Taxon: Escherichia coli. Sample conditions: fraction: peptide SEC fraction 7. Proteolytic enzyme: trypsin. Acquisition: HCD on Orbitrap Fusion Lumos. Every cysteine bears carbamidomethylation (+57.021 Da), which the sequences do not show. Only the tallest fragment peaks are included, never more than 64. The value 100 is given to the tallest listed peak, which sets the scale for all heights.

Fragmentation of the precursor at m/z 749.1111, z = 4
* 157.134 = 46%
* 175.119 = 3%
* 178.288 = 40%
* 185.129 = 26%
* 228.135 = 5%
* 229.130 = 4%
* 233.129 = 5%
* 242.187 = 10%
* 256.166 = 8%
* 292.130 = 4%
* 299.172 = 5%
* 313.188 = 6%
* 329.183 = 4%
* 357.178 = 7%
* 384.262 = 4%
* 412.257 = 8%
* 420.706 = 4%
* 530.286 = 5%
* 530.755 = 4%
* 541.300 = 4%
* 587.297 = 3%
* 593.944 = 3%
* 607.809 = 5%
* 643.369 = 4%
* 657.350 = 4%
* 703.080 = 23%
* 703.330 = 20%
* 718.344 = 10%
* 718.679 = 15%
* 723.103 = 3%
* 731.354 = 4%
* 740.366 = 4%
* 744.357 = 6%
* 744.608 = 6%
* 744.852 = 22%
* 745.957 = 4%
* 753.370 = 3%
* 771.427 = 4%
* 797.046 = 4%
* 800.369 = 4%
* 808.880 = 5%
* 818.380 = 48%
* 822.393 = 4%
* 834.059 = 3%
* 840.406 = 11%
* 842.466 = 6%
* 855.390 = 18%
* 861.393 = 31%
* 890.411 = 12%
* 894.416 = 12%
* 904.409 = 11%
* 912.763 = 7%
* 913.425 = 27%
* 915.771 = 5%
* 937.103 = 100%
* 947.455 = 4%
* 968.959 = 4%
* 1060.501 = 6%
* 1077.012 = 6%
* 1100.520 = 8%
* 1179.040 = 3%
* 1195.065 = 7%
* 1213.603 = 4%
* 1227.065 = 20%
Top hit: AIAGVEPYQEKPGEEYM[Oxidation]NEAQLAHFR (0.80); or AIAGVEPYQEKP[Oxidation]GEEYMNEAQLAHFR (0.05)
These differ only in where the modification sits.
Protein match: RNA polymerase-binding transcription factor DksA (dksA, P0ABS3)
Protein's organism: Escherichia coli
Identified fragments under the best match: y1 = 175.119 | y4 = 530.286 | y5 = 643.369 | y6 = 771.427 | y7 = 842.466 | y15^2 = 904.409 | y20^2 = 1227.065 | y20^3 = 818.380 | y21^3 = 861.393 | y22^3 = 894.416 | y23^3 = 913.425 | y24^3 = 937.103 | y24^4 = 703.080 | y25^4 = 731.354 | b2 = 185.129 | b3 = 256.166 | b4 = 313.188 | b5 = 412.257 | b6 = 541.300 | y20-CH4SO^2 = 1195.065 | a2 = 157.134 | a5 = 384.262 | precursor-H2O^4 = 744.608 | precursor-NH3^4 = 744.852 | internal AGV = 228.135 | internal YQ = 292.130 | internal AGVE = 357.178 | y24^4 isotope = 703.330